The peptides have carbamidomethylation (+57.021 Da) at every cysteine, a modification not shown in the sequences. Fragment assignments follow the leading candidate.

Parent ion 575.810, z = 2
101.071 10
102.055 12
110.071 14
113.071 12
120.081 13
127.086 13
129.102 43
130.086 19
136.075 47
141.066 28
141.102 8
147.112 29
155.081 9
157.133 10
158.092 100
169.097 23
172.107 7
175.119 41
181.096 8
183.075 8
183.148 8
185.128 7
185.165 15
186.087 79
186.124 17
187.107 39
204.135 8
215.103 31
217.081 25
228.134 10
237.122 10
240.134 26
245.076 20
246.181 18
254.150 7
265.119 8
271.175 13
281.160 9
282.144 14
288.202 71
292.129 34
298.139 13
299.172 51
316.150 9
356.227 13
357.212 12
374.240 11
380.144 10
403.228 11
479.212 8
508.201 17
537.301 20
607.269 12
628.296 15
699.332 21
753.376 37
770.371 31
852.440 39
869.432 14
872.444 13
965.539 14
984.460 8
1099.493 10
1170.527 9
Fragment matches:
imm. Q: 101.07
imm. E: 102.06
y1-H2O+: 129.10
y1-NH3+: 130.09
imm. Y: 136.08
y1+: 147.11
a2+: 158.09
b2+: 186.09
y2+: 246.18
a3+: 271.18
b3-H2O+: 281.16
b3-NH3+: 282.14
int. VSE-H2O: 298.14
b3+: 299.17
int. VSE: 316.15
y3-H2O+: 356.23
y3-NH3+: 357.21
y3+: 374.24
int. SEY: 380.14
int. VSEY: 479.21
int. SEYQ: 508.20
y4+: 537.30
y6+: 753.38
y7+: 852.44
y8+: 965.54
First choice: NAIVSEYQVK, secure
Modifications: none | Chemical formula: C51H83N13O17 | Calculated mass: 1149.6030 Da | Matched intensity: 49% | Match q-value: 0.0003 | Taxon: Phaeodactylum tricornutum | Precursor neutral mass: 1149.605 Da | Order taken from the database: N1-A2, S5-E6

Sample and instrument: The sample material stems from Phaeodactylum tricornutum. Recorded for this sample: strain: Pt1 CCMP2561; material: cells; time: 7 days. enzyme=trypsin. Setup: Q Exactive HF, HCD.